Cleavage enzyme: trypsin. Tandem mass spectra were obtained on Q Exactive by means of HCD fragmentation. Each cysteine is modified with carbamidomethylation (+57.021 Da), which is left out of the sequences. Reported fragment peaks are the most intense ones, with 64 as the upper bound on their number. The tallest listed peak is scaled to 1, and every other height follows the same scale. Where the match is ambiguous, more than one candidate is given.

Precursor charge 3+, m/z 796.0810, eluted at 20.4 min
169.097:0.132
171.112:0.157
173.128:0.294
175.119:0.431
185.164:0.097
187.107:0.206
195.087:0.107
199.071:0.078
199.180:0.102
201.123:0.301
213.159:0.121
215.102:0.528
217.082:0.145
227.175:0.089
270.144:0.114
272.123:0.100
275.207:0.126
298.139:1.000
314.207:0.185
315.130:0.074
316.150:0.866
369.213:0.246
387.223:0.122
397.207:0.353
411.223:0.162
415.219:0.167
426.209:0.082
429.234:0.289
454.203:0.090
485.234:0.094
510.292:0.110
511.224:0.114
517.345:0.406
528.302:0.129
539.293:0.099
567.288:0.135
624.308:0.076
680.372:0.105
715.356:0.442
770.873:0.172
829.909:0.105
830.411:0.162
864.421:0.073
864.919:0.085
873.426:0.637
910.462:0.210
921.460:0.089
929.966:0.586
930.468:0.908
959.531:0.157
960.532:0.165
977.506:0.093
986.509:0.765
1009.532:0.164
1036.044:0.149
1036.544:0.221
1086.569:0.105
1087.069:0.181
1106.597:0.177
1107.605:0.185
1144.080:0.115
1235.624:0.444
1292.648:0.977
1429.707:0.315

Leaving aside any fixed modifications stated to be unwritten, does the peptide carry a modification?
No.

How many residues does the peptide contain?
It contains 21 residues.

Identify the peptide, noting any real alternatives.
1. VDTVLISTQHGPEVDYDTIKR | 99%

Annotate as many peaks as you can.
- y1, 175.119
- y4, 517.345
- y7, 910.462
- y8, 1009.532
- y10, 1235.624
- y11, 1292.648
- y12, 1429.707
- y12^2, 715.356
- y14^2, 829.909
- y15^2, 873.426
- y16^2, 929.966
- y17^2, 986.509
- y18^2, 1036.044
- y19^2, 1086.569
- y20^2, 1144.080
- b2, 215.102
- b3, 316.150
- b4, 415.219
- b5, 528.302
- y13-NH3^2, 770.873
- y15-H2O^2, 864.421
- y15-NH3^2, 864.919
- y16-NH3^2, 921.460
- y17-H2O^2, 977.506
- b3-H2O, 298.139
- b4-H2O, 397.207
- b5-H2O, 510.292
- a2, 187.107
- a4, 387.223
- int(TV-CO), 173.128
- int(VL-CO), 185.164
- int(HG), 195.087
- int(DT-H2O), 199.071
- int(LI-CO), 199.180
- int(TV), 201.123
- int(VL), 213.159
- int(DT), 217.082
- int(LI), 227.175
- int(TVL), 314.207
- int(DTVL), 429.234
- int(STQH), 454.203
- y14^2 isotope, 830.411
- y16^2 isotope, 930.468
- y18^2 isotope, 1036.544
- y19^2 isotope, 1087.069

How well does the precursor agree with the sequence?
m/z calculated: 796.0798. Resulting error: +1.5 ppm.

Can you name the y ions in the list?
y1, y4, y7, y8, y10, y11, y12, y14, y15, y16, y17, y18, y19 and y20.

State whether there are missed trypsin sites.
Uncut after K20; total 1.

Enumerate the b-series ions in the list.
b2, b3, b4 and b5.